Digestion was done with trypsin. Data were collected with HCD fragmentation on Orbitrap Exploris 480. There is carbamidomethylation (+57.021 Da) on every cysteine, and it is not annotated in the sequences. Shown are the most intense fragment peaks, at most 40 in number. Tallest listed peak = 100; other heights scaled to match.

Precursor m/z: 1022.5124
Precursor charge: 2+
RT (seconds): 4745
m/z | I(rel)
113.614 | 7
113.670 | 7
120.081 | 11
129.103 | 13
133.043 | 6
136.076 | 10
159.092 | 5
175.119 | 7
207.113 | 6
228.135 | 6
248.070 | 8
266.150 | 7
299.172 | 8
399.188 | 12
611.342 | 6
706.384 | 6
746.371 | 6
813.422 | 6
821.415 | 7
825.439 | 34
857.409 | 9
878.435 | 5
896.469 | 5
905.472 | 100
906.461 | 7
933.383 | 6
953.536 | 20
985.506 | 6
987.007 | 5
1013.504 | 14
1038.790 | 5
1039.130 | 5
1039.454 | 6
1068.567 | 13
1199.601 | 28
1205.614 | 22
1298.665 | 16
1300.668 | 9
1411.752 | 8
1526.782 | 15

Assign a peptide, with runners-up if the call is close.
AYPSVDLVMDKPNGPVWR, 90%

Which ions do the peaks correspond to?
175.119 y1
825.439 y7
953.536 y8
1068.567 y9
1199.601 y10
1298.665 y11
1411.752 y12
706.384 y12++
1526.782 y13
813.422 y14++
905.472 y16++
987.007 y17++
746.371 b7
896.469 y16-H2O++
207.113 a2
1013.504 precursor-H2O++
399.188 PSVD internal
611.342 PSVDLV internal
136.076 Imm-Y
159.092 Imm-W